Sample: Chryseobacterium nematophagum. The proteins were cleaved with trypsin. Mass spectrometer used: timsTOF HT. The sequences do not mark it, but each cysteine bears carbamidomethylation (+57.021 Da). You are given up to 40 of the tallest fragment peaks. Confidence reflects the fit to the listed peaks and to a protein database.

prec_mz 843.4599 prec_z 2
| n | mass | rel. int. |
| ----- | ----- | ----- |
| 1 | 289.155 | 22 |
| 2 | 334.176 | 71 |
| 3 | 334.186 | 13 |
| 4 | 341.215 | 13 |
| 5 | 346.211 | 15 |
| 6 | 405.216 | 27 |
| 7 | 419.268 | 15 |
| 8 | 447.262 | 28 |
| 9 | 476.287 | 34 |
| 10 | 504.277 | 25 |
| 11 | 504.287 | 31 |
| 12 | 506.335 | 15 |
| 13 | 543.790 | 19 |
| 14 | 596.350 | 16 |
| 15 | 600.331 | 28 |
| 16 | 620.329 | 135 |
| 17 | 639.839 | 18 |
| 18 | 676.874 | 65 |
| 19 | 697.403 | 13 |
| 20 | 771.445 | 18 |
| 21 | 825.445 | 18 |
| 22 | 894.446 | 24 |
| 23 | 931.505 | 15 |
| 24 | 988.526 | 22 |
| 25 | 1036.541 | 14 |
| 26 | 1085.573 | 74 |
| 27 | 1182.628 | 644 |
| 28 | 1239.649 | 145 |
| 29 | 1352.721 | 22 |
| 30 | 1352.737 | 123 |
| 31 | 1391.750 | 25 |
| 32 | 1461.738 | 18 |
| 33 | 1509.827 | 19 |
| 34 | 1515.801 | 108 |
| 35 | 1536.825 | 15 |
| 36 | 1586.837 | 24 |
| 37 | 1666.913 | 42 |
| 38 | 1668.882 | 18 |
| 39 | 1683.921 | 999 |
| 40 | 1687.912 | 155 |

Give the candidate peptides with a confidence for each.
VAYLGPPGSFTHLAAGK
Confidence in the match: 0.99

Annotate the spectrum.
| m/z | ion |
|---|---|
| 334.176 | b3+ |
| 346.211 | y4+ |
| 405.216 | int. AYLG |
| 419.268 | a4+ |
| 447.262 | b4+ |
| 476.287 | a5+ |
| 504.277 | b5+ |
| 596.350 | y6+ |
| 620.329 | y13++ |
| 676.874 | y14++ |
| 697.403 | y7+ |
| 931.505 | y9+ |
| 988.526 | y10+ |
| 1085.573 | y11+ |
| 1182.628 | y12+ |
| 1239.649 | y13+ |
| 1352.737 | y14+ |
| 1515.801 | y15+ |
| 1586.837 | y16+ |